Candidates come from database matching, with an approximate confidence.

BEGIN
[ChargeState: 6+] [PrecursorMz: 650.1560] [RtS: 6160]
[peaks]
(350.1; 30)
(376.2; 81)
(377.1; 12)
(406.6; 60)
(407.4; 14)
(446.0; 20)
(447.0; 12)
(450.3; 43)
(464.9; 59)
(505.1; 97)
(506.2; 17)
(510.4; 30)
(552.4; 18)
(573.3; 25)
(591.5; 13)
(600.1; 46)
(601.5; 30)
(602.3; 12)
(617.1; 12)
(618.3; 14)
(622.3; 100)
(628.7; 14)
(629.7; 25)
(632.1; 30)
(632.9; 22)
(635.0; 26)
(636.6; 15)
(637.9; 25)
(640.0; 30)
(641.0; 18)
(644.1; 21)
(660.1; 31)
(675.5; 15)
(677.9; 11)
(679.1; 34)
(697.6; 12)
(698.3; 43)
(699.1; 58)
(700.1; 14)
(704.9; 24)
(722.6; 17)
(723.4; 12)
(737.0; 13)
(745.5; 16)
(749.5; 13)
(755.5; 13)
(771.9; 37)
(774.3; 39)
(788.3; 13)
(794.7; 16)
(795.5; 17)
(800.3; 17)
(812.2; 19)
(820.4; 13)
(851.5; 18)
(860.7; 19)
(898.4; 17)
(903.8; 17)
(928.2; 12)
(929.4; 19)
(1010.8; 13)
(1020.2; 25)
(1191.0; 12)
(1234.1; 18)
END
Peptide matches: {"(+229.16)-SPSVVISDDEPGYDLDLFC(+57.02)IPNHYAEDLEK(+229.16)": "very likely"}
PTMs: a TMT 6/10/11-plex tag on the N-terminus, carbamidomethylation on C19 and a TMT 6/10/11-plex tag on K30 | Elemental formula: C168[13C]8H265N37[15N]2O58S | Calculated monoisotopic mass: 3894.8915 Da | Precursor mass error: +0.2 ppm | Share of listed intensity explained: 28% | Bond coverage: 9 of 29 | Protein match: Hypoxanthine-guanine phosphoribosyltransferase (Hprt1, P00493) | Observed mass: 3894.892 Da | Order not shown by the fragments: S1-V4, S7-Y13, D14-L15, D16-N22, H23-D27
Ions assigned:
y(2) 505.1
y(1) 376.2
b(5) 699.1
b(4) 600.1
y(15)+++ 698.3
y(17)+++ 774.3
b(6) 812.2
y(2) iso1 506.2
y(3) 618.3
b(5) iso1 700.1
y(8)++ 617.1
y(1) iso1 377.1

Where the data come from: In terms of species, the sample is from Mus musculus. The digesting enzyme was trypsin. Acquired with CID fragmentation. MS2 resolution: low (0.5 m/z tolerance).